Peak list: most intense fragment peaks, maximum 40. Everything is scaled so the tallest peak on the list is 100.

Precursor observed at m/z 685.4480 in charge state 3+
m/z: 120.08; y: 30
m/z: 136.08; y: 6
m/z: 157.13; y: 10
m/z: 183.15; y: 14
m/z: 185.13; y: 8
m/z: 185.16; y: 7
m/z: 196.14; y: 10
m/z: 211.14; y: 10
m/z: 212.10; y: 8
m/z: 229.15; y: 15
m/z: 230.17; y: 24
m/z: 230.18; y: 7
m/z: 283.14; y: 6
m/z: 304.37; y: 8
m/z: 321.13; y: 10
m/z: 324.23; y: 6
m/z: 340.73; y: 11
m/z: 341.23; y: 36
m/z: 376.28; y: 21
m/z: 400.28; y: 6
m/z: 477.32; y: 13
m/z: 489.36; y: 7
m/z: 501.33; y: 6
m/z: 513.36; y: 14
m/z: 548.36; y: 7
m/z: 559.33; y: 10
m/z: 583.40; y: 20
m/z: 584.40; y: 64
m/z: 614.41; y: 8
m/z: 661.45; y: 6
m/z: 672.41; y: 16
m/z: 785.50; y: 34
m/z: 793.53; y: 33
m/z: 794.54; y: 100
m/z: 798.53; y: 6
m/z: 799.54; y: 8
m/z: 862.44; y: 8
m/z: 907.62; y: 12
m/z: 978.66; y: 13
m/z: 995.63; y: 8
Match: (tmt)-SLELLPIILTALATK(tmt)
Est. probability: 98%
Close rivals: nothing close
Modifications: a TMT 6/10/11-plex tag on the N-terminus and a TMT 6/10/11-plex tag on K15
Molecular formula: C91[13C]8H174N18[15N]2O25
Monoisotopic mass: 2053.3168 Da
Explained intensity: 21%
Residues the ladder does not order: S1-E3, P6-I7, I8-A11
Peaks accounted for:
376.28 → y1+ +K(tmt)
477.32 → y2+ +T
548.36 → y3+ +A
661.45 → y4+ +L
559.33 → b3+ +(tmt)-SLE
672.41 → b4+ +L
785.50 → b5+ +L
995.63 → b7+ +PI
230.17 → intact tag

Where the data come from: Sampled organism(s): Homo sapiens. Experimental condition: run type: fraction series; material: cells; fraction: 8. For digestion, trypsin was used. The mass spectrometer used was Q Exactive HF, with HCD as the fragmentation method.